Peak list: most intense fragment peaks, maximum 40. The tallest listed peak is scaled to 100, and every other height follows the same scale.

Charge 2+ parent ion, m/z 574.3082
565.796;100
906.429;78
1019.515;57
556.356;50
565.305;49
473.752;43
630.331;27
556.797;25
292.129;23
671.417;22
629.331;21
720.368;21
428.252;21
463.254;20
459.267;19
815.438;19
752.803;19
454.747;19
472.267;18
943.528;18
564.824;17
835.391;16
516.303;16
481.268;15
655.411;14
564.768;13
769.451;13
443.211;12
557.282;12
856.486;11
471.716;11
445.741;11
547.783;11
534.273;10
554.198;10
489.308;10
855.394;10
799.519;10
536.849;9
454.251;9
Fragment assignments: [(292.129, "y2 +SW"), (720.368, "y6"), (835.391, "y7 +D"), (906.429, "y8 +A"), (1019.515, "y9 +L"), (428.252, "b4"), (556.356, "b5 +K"), (655.411, "b6 +V"), (769.451, "b7 +N"), (856.486, "b8 +S"), (943.528, "b9 +S"), (472.267, "b9++"), (463.254, "b9-H2O++"), (565.305, "p-H2O++"), (565.796, "p-NH3++")]
Suggested sequence: KLADKVNSSW [0.99]
Chemical formula: C51H82N14O16
Theoretical neutral mass: 1146.6033 Da
Precursor error: -1.3 ppm
Intensity explained: 56%
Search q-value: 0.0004
Precursor neutral mass: 1146.602 Da
Order not fixed by the main ion series: none

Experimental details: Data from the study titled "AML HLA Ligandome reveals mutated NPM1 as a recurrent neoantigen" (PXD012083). Species of origin: Homo sapiens. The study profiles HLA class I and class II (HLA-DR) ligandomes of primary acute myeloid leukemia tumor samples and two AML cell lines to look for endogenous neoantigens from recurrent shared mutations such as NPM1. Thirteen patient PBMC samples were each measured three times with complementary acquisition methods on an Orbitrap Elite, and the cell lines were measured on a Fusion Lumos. Sample conditions: material: peripheral blood mononuclear cells; clinical group: acute myeloid leukemia; extract: HLA-bound peptides (immunoprecipitation). There was no protease digestion in this experiment. Fragmentation type: CID.